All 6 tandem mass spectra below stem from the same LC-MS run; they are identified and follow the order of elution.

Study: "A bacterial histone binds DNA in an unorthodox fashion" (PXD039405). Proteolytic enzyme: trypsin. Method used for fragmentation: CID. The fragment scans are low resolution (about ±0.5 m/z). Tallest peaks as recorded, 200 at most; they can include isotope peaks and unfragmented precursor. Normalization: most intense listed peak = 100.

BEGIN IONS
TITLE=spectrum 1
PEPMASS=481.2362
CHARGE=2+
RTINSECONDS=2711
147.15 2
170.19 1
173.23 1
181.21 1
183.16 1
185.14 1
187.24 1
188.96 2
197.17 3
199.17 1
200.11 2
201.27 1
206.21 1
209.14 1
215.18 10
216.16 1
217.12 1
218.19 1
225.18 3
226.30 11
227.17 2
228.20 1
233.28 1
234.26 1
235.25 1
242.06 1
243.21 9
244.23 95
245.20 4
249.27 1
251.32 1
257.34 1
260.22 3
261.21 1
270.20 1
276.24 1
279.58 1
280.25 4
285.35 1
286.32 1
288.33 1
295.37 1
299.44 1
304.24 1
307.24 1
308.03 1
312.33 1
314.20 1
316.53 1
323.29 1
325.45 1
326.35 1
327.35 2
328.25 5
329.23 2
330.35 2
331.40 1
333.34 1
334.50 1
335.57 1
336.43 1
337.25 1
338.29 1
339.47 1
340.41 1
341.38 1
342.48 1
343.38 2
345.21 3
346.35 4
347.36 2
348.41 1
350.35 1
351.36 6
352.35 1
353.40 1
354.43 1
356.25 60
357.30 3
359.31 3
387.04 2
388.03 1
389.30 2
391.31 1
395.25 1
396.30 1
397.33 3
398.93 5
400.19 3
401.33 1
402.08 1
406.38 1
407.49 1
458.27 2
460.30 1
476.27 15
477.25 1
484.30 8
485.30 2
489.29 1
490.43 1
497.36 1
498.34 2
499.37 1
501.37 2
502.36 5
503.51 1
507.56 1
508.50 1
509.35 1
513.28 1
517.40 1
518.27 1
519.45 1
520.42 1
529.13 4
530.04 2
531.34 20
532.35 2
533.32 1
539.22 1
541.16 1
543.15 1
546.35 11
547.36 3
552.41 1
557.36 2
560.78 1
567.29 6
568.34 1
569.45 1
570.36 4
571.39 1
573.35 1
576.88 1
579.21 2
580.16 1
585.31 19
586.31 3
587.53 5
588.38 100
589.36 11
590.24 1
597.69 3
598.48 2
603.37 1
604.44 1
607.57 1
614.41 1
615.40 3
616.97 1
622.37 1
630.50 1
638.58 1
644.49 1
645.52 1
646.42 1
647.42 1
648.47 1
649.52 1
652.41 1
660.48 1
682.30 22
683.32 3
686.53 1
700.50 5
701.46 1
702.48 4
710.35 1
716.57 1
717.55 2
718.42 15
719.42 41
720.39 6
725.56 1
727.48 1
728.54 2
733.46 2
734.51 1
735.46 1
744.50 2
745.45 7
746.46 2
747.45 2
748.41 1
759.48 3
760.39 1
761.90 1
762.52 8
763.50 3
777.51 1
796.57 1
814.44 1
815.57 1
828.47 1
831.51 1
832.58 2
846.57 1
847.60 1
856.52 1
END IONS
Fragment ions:
244.23  y2+
359.31  y3+
531.34  y5+
588.38  y6+
719.42  y7+
243.21  b2+
502.36  b5+
718.42  b7+
226.30  y2-H2O+
570.36  y6-H2O+
702.48  y7-NH3+
225.18  b2-H2O+
356.25  b3-H2O+
484.30  b5-H2O+
585.31  b6-H2O+
215.18  a2+
357.30  b3-H2O+ isotope
485.30  b5-H2O+ isotope
503.51  b5+ isotope
532.35  y5+ isotope
571.39  y6-H2O+ isotope
586.31  b6-H2O+ isotope
589.36  y6+ isotope
720.39  y7+ isotope
Proposed peptide: EIMGATDPK
Confidence: high, 99%
Close rivals: none in contention
Mods: none
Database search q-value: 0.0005
Stretches of unproven order: E1-I2, P8-K9

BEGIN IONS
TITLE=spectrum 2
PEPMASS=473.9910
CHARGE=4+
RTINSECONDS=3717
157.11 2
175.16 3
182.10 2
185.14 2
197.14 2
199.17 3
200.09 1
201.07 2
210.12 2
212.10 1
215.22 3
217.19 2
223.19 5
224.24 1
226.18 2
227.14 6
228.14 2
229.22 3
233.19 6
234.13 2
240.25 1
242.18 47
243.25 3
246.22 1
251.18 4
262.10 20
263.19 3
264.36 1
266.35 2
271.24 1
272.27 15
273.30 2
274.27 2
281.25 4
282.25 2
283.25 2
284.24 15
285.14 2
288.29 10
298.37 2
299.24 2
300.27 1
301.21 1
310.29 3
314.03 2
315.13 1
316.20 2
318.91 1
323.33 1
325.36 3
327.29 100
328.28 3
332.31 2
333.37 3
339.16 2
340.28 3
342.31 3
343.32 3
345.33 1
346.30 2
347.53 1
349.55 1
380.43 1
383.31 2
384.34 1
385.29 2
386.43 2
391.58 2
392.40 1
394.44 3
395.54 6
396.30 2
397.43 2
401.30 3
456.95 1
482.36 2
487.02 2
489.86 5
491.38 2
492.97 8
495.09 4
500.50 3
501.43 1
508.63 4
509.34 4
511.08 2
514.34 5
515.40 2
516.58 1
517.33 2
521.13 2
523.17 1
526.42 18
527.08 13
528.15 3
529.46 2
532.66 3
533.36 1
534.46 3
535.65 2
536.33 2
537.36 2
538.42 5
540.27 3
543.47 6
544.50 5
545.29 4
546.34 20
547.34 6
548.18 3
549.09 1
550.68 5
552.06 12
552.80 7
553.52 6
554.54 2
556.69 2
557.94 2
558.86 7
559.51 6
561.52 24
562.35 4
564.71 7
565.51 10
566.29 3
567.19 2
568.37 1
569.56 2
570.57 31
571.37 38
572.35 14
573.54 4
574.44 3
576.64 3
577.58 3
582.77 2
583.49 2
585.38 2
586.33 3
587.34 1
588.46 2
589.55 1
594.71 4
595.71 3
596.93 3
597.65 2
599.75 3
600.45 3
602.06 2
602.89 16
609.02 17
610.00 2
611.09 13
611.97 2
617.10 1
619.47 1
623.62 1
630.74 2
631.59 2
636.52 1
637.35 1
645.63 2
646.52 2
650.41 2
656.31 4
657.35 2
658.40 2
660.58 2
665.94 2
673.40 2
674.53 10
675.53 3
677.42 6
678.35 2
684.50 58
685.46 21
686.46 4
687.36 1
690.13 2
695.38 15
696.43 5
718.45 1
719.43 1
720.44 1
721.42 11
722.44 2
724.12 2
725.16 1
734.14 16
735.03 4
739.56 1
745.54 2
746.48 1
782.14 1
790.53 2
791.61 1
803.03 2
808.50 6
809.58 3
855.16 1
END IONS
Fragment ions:
546.34  y5+
677.42  y6+
561.52  y10++
611.09  y11++
684.50  y12++
734.14  y13++
570.57  y15+++
602.89  y16+++
609.02  b11++
674.53  b12++
526.42  b5+ or y14-H2O+++
547.34  y5+ isotope
678.35  y6+ isotope
Proposed peptide: SPNQVFVHGHLMVNGEK
Confidence: high, 99%
Close rivals: none in contention
Mods: none
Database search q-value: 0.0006
Stretches of unproven order: N3-Q4, H8-L11, V13-K17

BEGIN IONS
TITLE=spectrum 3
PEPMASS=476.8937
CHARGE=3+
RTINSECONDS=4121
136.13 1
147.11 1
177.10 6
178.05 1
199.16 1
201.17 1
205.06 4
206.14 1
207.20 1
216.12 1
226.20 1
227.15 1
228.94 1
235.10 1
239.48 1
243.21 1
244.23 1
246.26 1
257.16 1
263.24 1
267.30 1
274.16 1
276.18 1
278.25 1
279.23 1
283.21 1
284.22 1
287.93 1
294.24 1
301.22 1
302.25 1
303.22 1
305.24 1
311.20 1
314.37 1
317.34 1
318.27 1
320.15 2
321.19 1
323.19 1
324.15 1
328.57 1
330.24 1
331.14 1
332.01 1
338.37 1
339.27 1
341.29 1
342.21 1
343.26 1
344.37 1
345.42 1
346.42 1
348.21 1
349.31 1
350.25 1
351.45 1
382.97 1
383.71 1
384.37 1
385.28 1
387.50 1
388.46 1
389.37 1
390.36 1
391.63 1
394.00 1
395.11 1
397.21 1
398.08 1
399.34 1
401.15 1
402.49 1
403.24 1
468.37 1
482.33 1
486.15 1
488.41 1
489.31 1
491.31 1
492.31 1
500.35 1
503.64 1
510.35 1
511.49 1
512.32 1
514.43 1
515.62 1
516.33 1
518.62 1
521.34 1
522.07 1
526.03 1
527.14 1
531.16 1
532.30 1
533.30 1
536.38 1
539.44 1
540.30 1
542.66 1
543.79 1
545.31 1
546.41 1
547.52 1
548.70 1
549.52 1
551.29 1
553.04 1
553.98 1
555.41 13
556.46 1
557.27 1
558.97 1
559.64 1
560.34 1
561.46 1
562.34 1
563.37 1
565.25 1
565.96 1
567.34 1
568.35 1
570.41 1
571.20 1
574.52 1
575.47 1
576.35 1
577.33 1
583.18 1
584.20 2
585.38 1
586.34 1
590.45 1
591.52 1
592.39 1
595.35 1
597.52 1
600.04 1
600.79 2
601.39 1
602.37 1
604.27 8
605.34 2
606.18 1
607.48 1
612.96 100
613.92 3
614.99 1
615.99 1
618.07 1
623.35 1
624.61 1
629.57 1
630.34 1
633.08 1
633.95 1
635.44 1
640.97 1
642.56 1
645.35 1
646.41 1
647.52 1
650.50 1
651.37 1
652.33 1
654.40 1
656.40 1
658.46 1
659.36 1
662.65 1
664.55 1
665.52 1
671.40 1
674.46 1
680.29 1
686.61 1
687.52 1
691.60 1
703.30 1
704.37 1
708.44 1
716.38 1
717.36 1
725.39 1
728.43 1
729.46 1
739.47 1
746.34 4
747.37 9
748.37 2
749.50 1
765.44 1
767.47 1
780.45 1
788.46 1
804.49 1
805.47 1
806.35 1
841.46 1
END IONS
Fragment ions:
555.41  y10++
612.96  y11++
205.06  b2+
177.10  a2+
Proposed peptide: GFDGRGNYNMGLK
Confidence: fairly high, 90%
Close rivals: none in contention
Mods: none
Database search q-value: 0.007
Stretches of unproven order: G1-F2, G4-K13

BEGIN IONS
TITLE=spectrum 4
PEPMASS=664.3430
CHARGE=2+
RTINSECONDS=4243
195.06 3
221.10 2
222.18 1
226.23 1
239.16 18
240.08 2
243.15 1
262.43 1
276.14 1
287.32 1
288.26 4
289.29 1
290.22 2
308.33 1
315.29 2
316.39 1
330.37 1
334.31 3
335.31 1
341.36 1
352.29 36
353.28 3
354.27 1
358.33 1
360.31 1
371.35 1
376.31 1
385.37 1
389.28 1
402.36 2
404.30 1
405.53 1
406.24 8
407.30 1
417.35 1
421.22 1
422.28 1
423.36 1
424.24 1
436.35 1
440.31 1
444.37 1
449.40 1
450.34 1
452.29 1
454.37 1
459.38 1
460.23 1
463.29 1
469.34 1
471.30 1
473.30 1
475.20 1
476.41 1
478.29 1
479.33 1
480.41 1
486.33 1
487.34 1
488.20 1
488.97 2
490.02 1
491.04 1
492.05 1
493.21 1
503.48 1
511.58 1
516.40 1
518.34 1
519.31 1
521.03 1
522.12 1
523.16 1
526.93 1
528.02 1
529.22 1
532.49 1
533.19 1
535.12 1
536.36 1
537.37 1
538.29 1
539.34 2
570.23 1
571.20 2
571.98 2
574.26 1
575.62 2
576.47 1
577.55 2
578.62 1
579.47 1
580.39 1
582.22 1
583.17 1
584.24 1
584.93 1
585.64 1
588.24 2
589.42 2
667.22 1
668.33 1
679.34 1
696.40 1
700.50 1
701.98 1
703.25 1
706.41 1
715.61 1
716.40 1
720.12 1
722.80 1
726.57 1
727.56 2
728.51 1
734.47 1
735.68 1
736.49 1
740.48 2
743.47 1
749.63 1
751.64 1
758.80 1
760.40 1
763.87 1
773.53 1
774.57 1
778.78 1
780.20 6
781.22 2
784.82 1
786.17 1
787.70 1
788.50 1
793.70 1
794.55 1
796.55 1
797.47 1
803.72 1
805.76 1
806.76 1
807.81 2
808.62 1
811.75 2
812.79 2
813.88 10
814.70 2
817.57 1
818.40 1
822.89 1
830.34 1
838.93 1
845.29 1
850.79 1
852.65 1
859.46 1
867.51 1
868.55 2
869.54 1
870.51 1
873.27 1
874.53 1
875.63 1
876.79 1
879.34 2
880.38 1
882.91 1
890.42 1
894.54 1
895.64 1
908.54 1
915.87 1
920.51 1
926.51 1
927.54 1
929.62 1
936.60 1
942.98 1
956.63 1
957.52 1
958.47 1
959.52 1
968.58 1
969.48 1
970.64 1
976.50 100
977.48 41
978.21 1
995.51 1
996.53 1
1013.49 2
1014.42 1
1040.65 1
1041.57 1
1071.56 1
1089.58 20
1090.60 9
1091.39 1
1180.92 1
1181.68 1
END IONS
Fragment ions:
315.29  y3+
402.36  y4+
976.50  y8+
1089.58  y9+
239.16  b2+
352.29  b3+
221.10  b2-H2O+
334.31  b3-H2O+
353.28  b3+ isotope
977.48  y8+ isotope
1090.60  y9+ isotope
Proposed peptide: THIPYQWSPAK
Confidence: high, 99%
Close rivals: none in contention
Mods: none
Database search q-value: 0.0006
Stretches of unproven order: T1-H2, P4-W7, P9-K11

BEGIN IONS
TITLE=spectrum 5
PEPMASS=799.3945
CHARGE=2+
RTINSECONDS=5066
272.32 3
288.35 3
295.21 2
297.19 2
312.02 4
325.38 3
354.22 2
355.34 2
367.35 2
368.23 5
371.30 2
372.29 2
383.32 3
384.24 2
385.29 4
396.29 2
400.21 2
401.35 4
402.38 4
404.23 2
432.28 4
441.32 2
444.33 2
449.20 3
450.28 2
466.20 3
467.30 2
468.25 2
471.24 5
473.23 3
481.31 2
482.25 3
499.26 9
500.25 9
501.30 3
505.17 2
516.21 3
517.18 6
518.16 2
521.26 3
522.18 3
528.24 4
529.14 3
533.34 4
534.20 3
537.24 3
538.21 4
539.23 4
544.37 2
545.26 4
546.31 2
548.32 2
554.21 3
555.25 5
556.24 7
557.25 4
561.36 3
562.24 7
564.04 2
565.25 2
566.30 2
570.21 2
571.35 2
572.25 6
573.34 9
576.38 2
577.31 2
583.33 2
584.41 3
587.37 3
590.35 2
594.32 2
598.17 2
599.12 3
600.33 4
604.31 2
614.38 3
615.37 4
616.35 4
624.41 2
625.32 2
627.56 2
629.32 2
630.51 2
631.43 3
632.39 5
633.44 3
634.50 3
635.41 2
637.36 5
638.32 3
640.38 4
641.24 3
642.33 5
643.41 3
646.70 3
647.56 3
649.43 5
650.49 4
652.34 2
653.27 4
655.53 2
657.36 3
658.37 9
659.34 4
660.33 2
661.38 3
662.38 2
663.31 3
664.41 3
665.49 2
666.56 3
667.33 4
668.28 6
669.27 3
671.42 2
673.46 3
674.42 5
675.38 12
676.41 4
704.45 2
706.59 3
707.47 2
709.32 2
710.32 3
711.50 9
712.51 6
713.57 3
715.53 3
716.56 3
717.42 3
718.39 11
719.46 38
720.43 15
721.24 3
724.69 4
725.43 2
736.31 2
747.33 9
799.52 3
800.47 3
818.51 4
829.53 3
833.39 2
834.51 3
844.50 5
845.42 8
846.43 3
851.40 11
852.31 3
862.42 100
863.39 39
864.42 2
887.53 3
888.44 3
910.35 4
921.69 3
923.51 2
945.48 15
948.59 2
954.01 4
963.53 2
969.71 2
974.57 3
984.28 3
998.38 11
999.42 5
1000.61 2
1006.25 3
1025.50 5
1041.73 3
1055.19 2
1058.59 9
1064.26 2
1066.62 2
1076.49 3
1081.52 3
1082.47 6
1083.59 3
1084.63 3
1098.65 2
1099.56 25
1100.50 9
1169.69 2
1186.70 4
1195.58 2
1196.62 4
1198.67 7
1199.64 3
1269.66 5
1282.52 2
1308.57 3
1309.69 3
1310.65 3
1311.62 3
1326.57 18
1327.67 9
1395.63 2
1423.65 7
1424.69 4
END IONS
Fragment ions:
516.21  y4+
573.34  y5+
736.31  y6+
851.40  y7+
998.38  y8+
1099.56  y9+
1269.66  y11+
1326.57  y12+
400.21  b4+
499.26  b5+
600.33  b6+
747.33  b7+
862.42  b8+
1025.50  b9+
1196.62  b11+
1310.65  b12+
1423.65  b13+
718.39  y6-H2O+
833.39  y7-H2O+
1081.52  y9-H2O+
482.25  b5-NH3+
583.33  b6-NH3+
845.42  b8-NH3+
471.24  a5+
719.46  a7+ or y6-NH3+
846.43  b8-NH3+ isotope
852.31  y7+ isotope
863.39  b8+ isotope
999.42  y8+ isotope
1100.50  y9+ isotope
1327.67  y12+ isotope
1424.69  b13+ isotope
Proposed peptide: DRGAVTFDYGNNLR
Confidence: fairly high, 90%
Close rivals: none in contention
Mods: none
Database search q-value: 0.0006
Stretches of unproven order: D1-R2

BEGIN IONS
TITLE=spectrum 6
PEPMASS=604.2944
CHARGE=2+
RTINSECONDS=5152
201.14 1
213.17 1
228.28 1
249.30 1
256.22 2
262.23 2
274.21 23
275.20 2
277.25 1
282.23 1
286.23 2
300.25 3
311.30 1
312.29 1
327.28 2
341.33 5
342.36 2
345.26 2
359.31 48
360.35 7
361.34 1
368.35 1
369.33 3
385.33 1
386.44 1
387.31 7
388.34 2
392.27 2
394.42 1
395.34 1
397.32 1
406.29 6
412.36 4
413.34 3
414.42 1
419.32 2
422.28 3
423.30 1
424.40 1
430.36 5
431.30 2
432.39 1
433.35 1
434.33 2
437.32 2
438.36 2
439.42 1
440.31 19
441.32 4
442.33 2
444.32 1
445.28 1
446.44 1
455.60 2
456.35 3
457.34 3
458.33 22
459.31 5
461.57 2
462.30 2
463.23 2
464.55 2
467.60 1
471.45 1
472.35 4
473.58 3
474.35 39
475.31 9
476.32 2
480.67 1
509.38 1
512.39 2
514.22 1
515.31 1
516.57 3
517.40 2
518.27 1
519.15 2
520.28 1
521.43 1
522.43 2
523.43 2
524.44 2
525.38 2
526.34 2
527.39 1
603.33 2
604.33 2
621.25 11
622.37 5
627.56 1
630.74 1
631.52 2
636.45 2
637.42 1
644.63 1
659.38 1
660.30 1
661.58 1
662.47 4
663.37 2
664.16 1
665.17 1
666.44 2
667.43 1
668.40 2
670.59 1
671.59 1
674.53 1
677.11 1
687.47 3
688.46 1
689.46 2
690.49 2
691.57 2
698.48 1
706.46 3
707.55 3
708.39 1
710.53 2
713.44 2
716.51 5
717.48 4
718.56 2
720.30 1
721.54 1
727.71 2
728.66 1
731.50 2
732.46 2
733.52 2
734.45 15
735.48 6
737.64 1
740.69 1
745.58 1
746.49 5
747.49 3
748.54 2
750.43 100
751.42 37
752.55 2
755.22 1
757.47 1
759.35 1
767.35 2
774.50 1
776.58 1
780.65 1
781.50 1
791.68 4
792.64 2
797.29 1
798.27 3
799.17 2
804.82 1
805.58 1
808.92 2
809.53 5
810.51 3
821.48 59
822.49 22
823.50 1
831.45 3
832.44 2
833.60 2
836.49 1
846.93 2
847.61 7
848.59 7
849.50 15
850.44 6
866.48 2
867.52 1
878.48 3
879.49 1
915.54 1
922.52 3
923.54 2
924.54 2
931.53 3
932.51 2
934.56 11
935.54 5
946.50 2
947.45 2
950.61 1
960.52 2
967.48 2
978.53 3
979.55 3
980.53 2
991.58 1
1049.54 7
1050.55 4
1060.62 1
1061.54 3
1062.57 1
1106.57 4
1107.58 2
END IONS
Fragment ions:
262.23  y2+
359.31  y3+
474.35  y4+
750.43  y6+
821.48  y7+
934.56  y8+
1049.54  y9+
1106.57  y10+
274.21  b3+
387.31  b4+
458.33  b5+
621.25  b6+
734.45  b7+
849.50  b8+
946.50  b9+
1061.54  b10+
369.33  b4-H2O+
440.31  b5-H2O+
716.51  b7-H2O+
831.45  b8-H2O+
360.35  y3+ isotope
388.34  b4+ isotope
441.32  b5-H2O+ isotope
459.31  b5+ isotope
475.31  y4+ isotope
622.37  b6+ isotope
735.48  b7+ isotope
751.42  y6+ isotope
822.49  y7+ isotope
850.44  b8+ isotope
935.54  y8+ isotope
1050.55  y9+ isotope
1062.57  b10+ isotope
1107.58  y10+ isotope
Proposed peptide: TGDLAYIDPDK
Confidence: high, 99%
Close rivals: none in contention
Mods: none
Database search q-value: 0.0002
Stretches of unproven order: none